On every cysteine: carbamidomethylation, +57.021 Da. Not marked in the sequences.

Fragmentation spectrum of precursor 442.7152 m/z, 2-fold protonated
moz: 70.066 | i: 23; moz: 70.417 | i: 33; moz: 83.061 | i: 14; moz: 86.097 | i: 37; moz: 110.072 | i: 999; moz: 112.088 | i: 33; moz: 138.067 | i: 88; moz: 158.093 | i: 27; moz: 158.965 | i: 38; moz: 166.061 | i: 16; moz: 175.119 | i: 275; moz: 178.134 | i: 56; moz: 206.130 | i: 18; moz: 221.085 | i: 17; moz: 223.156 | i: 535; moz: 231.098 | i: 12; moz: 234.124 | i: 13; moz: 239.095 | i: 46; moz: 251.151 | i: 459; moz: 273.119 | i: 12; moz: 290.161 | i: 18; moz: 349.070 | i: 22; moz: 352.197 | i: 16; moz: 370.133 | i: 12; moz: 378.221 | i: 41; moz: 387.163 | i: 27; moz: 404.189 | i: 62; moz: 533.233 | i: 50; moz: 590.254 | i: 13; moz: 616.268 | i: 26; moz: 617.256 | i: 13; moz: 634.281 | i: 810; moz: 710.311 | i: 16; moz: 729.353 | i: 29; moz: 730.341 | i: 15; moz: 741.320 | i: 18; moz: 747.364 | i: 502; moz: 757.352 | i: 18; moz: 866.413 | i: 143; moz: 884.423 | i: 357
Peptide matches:
1. HLTENDR, probability 0.99
PTMs: none; Formula: C35H57N13O14; Calculated mass: 883.4148 Da; Precursor mass error: +1.2 ppm; Intensity explained: 87%; Cleavages seen: 5 of 6; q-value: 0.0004; Observed mass: 883.416 Da
Peak labels: immonium L/I = 86.10; immonium H = 110.07; immonium R-NH3 = 112.09; y1-NH3 = 158.09; y1 = 175.12; a2 = 223.16; int(TE) = 231.10; b2 = 251.15; y2-NH3 = 273.12; b3 = 352.20; y3-NH3 = 387.16; y3 = 404.19; y4 = 533.23; y5-H2O = 616.27; y5-NH3 = 617.26; y5 = 634.28; b6 = 710.31; y6-H2O = 729.35; y6-NH3 = 730.34; y6 = 747.36; prec = 884.42

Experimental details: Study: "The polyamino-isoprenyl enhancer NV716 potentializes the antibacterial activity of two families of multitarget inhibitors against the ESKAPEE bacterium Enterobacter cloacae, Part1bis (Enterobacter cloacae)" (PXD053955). Derived from Enterobacter cloacae. The sample: strain: ATCC 23355; material: cell lysate; extract: streptavidin enrichment of click-labelled proteins. Protease: trypsin. Spectrometer: Q Exactive Plus. Fragment m/z values are singly charged equivalents where a charge could be assigned, and as recorded otherwise.